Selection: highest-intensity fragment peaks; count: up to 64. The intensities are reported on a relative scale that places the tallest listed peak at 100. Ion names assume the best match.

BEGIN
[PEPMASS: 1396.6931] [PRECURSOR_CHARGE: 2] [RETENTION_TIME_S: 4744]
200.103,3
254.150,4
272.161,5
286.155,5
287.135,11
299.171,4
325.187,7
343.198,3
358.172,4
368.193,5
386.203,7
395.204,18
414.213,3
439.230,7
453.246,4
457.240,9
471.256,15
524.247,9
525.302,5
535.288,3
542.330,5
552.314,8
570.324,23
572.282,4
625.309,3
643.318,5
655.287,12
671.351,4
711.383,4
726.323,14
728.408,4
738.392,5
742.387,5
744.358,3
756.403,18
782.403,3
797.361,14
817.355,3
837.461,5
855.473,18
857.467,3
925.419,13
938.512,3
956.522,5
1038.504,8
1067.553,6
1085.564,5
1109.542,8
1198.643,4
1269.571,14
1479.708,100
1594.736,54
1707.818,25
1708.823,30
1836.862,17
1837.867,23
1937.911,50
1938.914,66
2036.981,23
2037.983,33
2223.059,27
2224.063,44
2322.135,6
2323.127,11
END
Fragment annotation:
395.204 → y3
524.247 → y4
655.287 → y5
726.323 → y6
797.361 → y7
925.419 → y8
1038.504 → y9
1109.542 → y10
1269.571 → y11
1479.708 → y13
1594.736 → y14
1707.818 → y15
1836.862 → y16
1937.911 → y17
2036.981 → y18
2223.059 → y19
2322.135 → y20
272.161 → b3
343.198 → b4
471.256 → b5
570.324 → b6
756.403 → b7
855.473 → b8
956.522 → b9
1085.564 → b10
1198.643 → b11
254.150 → b3-18
325.187 → b4-18
453.246 → b5-18
552.314 → b6-18
738.392 → b7-18
837.461 → b8-18
938.512 → b9-18
1067.553 → b10-18
542.330 → a6
728.408 → a7
200.103 → int(AQ)
286.155 → int(VW)
287.135 → int(SAQ)
299.171 → int(AQV)
386.203 → int(SAQV)
414.213 → int(QVW)
1708.823 → y15 iso1
1837.867 → y16 iso1
1938.914 → y17 iso1
2037.983 → y18 iso1
2224.063 → y19 iso1
2323.127 → y20 iso1
Peptide call: ALSAQVWVTEIDPIC(cam)ALQAAMEGYR (99%)
Calculated mass: 2791.3673 Da | Precursor mass error: +1.5 ppm | Matched intensity: 92% | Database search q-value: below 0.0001 | From protein: Adenosylhomocysteinase (ahcY, Q0KF25) | Residues: 274-298 | Protein's organism: Cupriavidus necator | Measured neutral mass: 2791.372 Da | Residues whose order the peaks leave open: A1-S3, P13-I14, G23-R25

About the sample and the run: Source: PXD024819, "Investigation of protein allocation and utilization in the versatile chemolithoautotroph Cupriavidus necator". The sample was obtained from Cupriavidus necator H16. Bead-beating lysis in urea/TEAB, DTT reduction, chloroacetamide alkylation, Lys-C and trypsin digestion, SPE cleanup; nanoLC C18 (50 cm) 90 min gradient on Q Exactive HF, data-dependent top-8 acquisition, label-free. The sample: strain: H16 (DSM 428); genome: GCA_000009285.2; material: whole cells; setting: chemostat steady state; medium: minimal medium, ammonium limitation (fructose carbon source); dilution rate: 0.25 per hour. Protease used: trypsin. The peptide ions were fragmented by HCD; the mass spectrometer was Q Exactive HF.